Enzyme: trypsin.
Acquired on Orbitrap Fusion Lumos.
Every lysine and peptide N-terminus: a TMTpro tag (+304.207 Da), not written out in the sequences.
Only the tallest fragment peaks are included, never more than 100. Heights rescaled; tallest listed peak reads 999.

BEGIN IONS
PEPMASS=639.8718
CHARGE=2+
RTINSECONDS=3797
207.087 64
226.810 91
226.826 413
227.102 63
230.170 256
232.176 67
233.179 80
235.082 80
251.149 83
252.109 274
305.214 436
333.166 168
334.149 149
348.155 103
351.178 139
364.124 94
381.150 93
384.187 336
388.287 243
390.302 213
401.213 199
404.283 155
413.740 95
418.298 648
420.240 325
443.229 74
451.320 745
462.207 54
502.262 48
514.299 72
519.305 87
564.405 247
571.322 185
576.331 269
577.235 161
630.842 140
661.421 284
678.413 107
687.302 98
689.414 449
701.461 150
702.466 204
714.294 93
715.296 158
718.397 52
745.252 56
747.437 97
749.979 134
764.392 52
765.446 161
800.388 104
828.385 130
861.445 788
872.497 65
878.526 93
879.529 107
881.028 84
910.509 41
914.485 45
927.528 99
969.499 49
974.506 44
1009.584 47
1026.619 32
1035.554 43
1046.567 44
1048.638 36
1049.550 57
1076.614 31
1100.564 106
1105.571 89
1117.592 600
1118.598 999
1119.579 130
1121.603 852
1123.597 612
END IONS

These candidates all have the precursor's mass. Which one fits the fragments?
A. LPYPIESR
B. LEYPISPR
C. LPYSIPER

C

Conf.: 0.98
Peak labels: y(3) (401.213), y(4) (514.299), y(6) (764.392), y(7) (861.445), b(1) (418.298), b(3) (678.413), b(4) (765.446), b(5) (878.526), y(3)-17 (384.187), b(4)-18 (747.437), a(1) (390.302), tag ion (305.214)